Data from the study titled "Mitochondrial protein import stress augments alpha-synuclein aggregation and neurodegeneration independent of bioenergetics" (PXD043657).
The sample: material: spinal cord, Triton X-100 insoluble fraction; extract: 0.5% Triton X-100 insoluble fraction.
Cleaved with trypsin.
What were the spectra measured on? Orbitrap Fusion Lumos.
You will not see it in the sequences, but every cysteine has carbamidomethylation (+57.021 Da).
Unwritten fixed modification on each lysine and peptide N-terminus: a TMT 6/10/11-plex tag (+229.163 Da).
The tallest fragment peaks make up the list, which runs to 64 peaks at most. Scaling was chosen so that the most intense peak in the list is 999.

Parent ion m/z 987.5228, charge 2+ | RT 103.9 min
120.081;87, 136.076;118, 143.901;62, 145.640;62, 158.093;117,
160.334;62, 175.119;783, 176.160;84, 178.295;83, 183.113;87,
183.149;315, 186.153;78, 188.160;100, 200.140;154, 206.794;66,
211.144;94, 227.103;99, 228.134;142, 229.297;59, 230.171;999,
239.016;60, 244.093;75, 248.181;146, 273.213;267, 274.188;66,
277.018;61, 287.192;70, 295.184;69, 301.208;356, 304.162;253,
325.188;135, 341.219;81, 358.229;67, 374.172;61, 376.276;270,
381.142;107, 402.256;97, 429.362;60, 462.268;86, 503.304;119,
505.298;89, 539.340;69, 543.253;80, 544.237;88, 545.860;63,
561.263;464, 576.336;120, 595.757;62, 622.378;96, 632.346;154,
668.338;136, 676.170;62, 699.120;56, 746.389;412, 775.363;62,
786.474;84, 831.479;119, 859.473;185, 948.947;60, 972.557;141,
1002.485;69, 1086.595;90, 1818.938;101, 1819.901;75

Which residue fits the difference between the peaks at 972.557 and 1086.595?
Peak-to-peak difference 114.038; matches asparagine (N), residue mass 114.043.

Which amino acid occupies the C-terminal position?
Arginine [R].

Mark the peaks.
- 175.119: y1+ +R
- 304.162: y2+ +E
- 561.263: y4+ +QE
- 775.363: y6+ +VD
- 1002.485: y8+ +NL
- 301.208: b1+ +A
- 402.256: b2+ +T
- 503.304: b3+ +T
- 632.346: b4+ +E
- 746.389: b5+ +N
- 859.473: b6+ +L
- 972.557: b7+ +L
- 1086.595: b8+ +N
- 158.093: y1-NH3+
- 543.253: y4-H2O+
- 544.237: y4-NH3+
- 273.213: a1+
- 831.479: a6+
- 200.140: int NL-CO
- 228.134: int NL
- 244.093: int EN
- 341.219: int NLL
- 230.171: intact tag

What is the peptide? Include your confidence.
1. ATTENLLNLVDQEER - near certain

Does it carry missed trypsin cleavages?
No missed sites.

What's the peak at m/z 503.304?
The peak at m/z 503.304 is the ion b3+, which here means the first 3 residues (ATT), charge 1+.

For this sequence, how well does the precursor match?
The error is +2.1 ppm, given a calculated m/z of 987.5207.

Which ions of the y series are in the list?
y1, y2, y4, y6 and y8.